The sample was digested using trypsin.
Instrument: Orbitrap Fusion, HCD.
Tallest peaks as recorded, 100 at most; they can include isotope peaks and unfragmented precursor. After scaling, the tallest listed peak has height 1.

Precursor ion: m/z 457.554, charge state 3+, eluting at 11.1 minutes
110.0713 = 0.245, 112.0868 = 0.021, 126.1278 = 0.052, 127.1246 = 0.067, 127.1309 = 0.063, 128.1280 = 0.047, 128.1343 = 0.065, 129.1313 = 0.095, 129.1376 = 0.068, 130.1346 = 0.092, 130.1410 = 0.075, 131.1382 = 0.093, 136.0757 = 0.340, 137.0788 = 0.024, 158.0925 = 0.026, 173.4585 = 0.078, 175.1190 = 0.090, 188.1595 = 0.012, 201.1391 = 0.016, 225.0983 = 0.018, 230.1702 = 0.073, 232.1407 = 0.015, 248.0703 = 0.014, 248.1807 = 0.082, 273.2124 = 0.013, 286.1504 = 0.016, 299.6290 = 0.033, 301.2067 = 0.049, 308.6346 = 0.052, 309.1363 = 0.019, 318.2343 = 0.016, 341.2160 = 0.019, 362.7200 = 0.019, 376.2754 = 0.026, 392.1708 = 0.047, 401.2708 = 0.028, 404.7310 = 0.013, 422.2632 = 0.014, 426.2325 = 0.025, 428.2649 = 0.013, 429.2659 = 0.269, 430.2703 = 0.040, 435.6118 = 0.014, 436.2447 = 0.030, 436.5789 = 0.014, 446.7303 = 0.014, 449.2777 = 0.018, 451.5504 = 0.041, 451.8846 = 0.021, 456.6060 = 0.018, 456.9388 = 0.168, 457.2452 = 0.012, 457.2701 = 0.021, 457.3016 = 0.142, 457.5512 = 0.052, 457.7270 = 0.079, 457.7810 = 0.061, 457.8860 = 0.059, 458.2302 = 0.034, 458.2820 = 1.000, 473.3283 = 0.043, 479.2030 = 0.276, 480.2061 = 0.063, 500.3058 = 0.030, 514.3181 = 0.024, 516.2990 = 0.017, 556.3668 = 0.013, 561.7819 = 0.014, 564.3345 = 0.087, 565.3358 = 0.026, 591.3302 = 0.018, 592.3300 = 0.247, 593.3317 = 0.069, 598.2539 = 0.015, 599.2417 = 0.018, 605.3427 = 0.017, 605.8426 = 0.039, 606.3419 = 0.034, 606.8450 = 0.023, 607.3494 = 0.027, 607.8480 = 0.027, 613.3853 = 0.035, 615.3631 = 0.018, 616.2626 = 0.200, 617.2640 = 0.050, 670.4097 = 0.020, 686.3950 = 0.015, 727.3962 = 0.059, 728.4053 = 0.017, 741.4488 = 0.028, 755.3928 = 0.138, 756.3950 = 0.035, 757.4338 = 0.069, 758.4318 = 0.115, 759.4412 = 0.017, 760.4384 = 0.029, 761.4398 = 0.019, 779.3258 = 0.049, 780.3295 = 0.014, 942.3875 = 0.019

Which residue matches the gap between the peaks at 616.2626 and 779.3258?
Spacing 163.0632 -> tyrosine (Y), residue mass 163.0633.

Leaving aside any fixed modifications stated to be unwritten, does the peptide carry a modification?
Modified: yes (a TMT 6/10/11-plex tag on the N-terminus and carbamidomethylation on C7).

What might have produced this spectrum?
[TMT6plex]-AQYYHSC[Carbamidomethyl]GR, 99%

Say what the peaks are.
110.07 [imm H], 112.09 [imm R-NH3], 126.13 [reporter], 127.12 [reporter], 127.13 [reporter], 128.13 [reporter], 128.13 [reporter], 129.13 [reporter], 129.14 [reporter], 130.13 [reporter], 130.14 [reporter], 131.14 [reporter], 136.08 [imm Y], 137.08 [imm Y M+1], 158.09 [y1-NH3], 175.12 [y1], 225.10 [internal HS], 230.17 [cleaved tag], 232.14 [y2], 248.07 [internal SC[Carbamidomethyl]], 273.21 [a1], 299.63 [y5-H2O++], 301.21 [b1], 308.63 [y5++], 309.14 [y5++ M+1], 392.17 [y3], 401.27 [a2], 429.27 [b2], 430.27 [b2 M+1], 446.73 [b5++], 451.55 [precursor-H2O+++], 451.88 [precursor-H2O+++ M+1], 457.55 [precursor+++], 457.89 [precursor+++ M+1], 479.20 [y4], 480.21 [y4 M+1], 564.33 [a3], 565.34 [a3 M+1], 592.33 [b3], 593.33 [b3 M+1], 598.25 [y5-H2O], 599.24 [y5-NH3], 616.26 [y5], 617.26 [y5 M+1], 727.40 [a4], 728.41 [a4 M+1], 755.39 [b4], 756.40 [b4 M+1], 779.33 [y6], 780.33 [y6 M+1], 942.39 [y7]

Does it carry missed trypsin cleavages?
No site was missed.